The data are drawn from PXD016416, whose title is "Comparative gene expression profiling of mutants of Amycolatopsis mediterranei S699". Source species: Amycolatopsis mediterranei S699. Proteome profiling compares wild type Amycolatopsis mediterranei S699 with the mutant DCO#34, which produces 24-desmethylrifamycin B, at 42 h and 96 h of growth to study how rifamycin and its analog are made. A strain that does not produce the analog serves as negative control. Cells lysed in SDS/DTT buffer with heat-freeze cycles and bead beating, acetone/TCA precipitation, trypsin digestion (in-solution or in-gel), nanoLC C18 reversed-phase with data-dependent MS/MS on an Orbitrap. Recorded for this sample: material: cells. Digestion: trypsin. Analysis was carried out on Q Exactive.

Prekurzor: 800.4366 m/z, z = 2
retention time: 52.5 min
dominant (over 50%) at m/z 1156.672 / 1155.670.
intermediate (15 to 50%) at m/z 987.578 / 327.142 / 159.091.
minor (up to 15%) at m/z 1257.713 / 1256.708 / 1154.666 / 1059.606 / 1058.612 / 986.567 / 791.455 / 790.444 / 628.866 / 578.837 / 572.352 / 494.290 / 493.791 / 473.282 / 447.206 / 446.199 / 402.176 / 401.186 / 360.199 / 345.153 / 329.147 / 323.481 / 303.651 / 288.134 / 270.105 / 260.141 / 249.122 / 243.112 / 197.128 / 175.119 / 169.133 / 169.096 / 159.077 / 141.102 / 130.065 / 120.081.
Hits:
1) GTWTPAPVFAVIGQR (high)
Modified residues: none
Monoisotopic mass: 1598.8569 Da
Precursor mass error: +1.1 ppm
Matched intensity: 29%
Protein match: Phosphoribosylformylglycinamidine cyclo-ligase (purM, A0A9R0P7M2)
Protein positions: 275-289
Fragment ions:
159.091  imm W
327.142  b3-H2O+
1154.666  y11+
986.567  y9+
120.081  imm F
790.444  y7+
159.077  b2+
473.282  y4+
360.199  y3+
345.153  b3+
446.199  b4+
572.352  y5+
493.791  y9++
175.119  y1+